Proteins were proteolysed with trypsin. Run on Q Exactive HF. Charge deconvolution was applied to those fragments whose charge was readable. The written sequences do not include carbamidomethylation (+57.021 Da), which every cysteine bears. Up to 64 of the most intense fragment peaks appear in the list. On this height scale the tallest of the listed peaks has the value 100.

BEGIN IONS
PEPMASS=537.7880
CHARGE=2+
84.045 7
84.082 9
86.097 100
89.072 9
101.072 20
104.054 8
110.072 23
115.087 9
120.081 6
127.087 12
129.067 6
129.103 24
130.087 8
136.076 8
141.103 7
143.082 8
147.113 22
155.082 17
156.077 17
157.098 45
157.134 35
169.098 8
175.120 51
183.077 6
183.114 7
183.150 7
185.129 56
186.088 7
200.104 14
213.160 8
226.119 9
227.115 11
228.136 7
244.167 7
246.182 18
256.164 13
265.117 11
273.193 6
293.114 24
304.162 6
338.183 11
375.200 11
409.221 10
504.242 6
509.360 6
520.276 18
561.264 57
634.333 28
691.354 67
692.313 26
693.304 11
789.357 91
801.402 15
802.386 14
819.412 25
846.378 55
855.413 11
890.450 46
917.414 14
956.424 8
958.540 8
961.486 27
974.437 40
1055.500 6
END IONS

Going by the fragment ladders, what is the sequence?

The precursor appears at m/z 537.7880 with charge 2+; its neutral mass is 1073.561 Da.

The y-ion series, read from the C-terminus, with a start of 19.018 (water plus a proton):
y1 175.120: +156.102 = R
y2 338.183: +163.063 = Y
y3 409.221: +71.038 = A
y5 634.333: +225.112 = a gap (could be P + Q, in either order)
y6 691.354: +57.021 = G
y7 819.412: +128.058 = Q
y8 890.450: +71.038 = A
y9 961.486: +71.036 = A
Gap from the last y ion to MH+: 113.08 = L/I

Series: b; read from: N-terminus; start: a proton (1.007):
b2 185.129: +184.122 = a gap (could be A + L/I, in either order)
b3 256.164: +71.035 = A

These singly charged ions give only part of the sequence: LAAQG(225.112 Da)AYR. L = Leu or Ile.

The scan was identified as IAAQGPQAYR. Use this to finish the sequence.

Gap 225.112 -> PQ (225.111)
Peptide mass: 1073.562 Da (calculated).

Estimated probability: 99%
Fragment matches: 86.097: immonium L/I, 691.354: y6, 185.129: b2, 175.120: y1, 890.450: y8, 157.134: a2, 634.333: y5, 961.486: y9, 819.412: y7, 101.072: immonium Q, 802.386: y7-NH3, 256.164: b3, 338.183: y2, 409.221: y3, 136.076: immonium Y, 84.045: immonium Q-NH3